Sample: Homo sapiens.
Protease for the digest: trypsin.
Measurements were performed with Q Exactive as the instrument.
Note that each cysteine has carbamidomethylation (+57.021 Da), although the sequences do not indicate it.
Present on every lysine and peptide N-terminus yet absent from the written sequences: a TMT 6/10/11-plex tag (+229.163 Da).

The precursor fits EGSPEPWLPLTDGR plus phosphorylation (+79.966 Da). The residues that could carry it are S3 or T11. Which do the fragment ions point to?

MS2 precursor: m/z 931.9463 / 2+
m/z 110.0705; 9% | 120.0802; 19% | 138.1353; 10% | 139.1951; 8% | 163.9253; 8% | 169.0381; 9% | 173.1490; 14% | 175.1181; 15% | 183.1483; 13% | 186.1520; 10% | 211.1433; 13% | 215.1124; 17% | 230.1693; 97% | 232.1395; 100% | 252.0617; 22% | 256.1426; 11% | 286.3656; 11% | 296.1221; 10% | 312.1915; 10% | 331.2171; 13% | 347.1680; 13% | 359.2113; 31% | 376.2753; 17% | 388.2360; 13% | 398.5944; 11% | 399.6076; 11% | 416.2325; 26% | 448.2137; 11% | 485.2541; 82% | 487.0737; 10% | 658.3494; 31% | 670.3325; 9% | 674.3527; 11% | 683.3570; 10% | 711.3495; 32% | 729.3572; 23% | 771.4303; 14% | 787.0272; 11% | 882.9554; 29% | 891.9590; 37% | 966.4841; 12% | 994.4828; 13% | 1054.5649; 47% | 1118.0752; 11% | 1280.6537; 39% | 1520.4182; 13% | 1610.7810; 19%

The site that agrees with y6 at 658.3494, y9 at 1054.5649 and y11 at 1280.6537 is S3 and not T11. Site: S3. Peptide: EGS(+79.97)PEPWLPLTDGR.

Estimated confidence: firm, 99%
Assignments:
* 175.12 = y1
* 232.14 = y2
* 347.17 = y3
* 448.21 = y4
* 658.35 = y6
* 771.43 = y7
* 1054.56 = y9
* 1280.65 = y11
* 359.21 = b1
* 416.23 = b2
* 215.11 = y2-NH3
* 485.25 = b3-H3PO4
* 711.35 = b5-H3PO4
* 994.48 = b7-H3PO4
* 331.22 = a1
* 388.24 = a2
* 882.96 = precursor-H3PO4²⁺
* 183.15 = LP-CO internal
* 211.14 = LP internal
* 312.19 = PLT internal
* 230.17 = whole tag